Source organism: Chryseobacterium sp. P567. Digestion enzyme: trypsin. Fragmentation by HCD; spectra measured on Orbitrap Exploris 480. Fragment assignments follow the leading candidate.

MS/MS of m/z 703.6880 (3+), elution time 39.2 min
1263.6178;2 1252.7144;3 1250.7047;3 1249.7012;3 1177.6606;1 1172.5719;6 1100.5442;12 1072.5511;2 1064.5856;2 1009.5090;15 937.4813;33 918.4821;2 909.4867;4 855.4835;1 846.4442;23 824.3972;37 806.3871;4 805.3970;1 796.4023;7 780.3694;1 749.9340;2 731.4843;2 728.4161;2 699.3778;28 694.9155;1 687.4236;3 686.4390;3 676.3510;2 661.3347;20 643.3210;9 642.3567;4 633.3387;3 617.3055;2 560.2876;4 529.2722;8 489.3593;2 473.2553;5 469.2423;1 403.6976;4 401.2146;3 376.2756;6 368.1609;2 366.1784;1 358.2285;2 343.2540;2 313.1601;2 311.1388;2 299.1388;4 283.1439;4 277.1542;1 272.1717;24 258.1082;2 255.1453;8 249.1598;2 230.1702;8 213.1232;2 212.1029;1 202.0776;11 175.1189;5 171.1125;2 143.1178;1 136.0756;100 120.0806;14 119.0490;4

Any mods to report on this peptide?
Yes, the peptide has a TMT 6/10/11-plex tag on the N-terminus.

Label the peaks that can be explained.
y1 (175.1189); y2 (272.1717); y3 (401.2146); y4 (529.2722); y5 (642.3567); y6 (699.3778); y7 (846.4442); y8 (1009.5090); y9 (1172.5719); b1 (358.2285); b2 (473.2553); b3 (560.2876); b4 (661.3347); b5 (824.3972); b6 (937.4813); b7 (1100.5442); b8 (1263.6178); y2-NH3 (255.1453); b5-H2O (806.3871); a4 (633.3387); a5 (796.4023); a6 (909.4867); a7 (1072.5511); internal-GI-CO (143.1178); internal-GI (171.1125); internal-YL-CO (249.1598); internal-QE (258.1082); internal-YL (277.1542); internal-YF-CO (283.1439); internal-YF (311.1388); internal-YFG (368.1609); imm F (120.0806); imm Y (136.0756); intact tag (230.1702)

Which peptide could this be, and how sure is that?
(tmt)-QDSTYLYYFGIQEPR
Assignment confidence: 99%

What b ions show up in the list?
b1, b2, b3, b4, b5, b6, b7 and b8.